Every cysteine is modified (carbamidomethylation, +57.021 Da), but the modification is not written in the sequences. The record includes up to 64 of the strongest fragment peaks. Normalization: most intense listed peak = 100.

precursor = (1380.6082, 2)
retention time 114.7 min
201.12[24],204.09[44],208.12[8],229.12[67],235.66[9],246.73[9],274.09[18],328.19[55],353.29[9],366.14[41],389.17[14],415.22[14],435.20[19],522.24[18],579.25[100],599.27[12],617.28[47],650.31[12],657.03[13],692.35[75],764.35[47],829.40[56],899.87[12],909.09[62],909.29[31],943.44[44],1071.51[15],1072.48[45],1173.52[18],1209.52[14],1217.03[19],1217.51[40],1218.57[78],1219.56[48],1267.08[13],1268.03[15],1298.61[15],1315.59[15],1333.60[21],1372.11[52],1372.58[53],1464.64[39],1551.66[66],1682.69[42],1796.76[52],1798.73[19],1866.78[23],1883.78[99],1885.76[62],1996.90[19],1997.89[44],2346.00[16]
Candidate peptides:
* DIVSSDFLSNMSMDFQNHLGSCQK: high
PTMs: only the fixed ones
Precursor error: +1.1 ppm
Protein: Epidermal growth factor receptor (EGFR, P00533)
Location: 166-189
Precursor neutral mass: 2759.202 Da
Residues whose order the peaks leave open: D1-I2, S5-D6, C22-K24
Identified fragments: 435.20 y3, 522.24 y4, 579.25 y5, 692.35 y6, 829.40 y7, 943.44 y8, 1071.51 y9, 1218.57 y10, 1333.60 y11, 1464.64 y12, 1551.66 y13, 1682.69 y14, 1796.76 y15, 1883.78 y16, 1996.90 y17, 1072.48 y18^2+, 2346.00 y20, 1173.52 y20^2+, 1217.03 y21^2+, 229.12 b2, 328.19 b3, 415.22 b4, 617.28 b6, 764.35 b7, 1315.59 y11-H2O, 1866.78 y16-NH3, 599.27 b6-H2O, 201.12 a2, 1372.11 precursor-NH3^2+, 389.17 int(VSSD), 1997.89 y17 iso1

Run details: The sample was taken from Homo sapiens. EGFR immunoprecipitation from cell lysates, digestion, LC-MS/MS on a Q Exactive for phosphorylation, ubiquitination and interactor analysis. Sample conditions: material: cells; extract: EGFR immunoprecipitate; method: AP-MS, Q Exactive. Enzymatic digestion was performed using trypsin. Note that fragmentation was by HCD.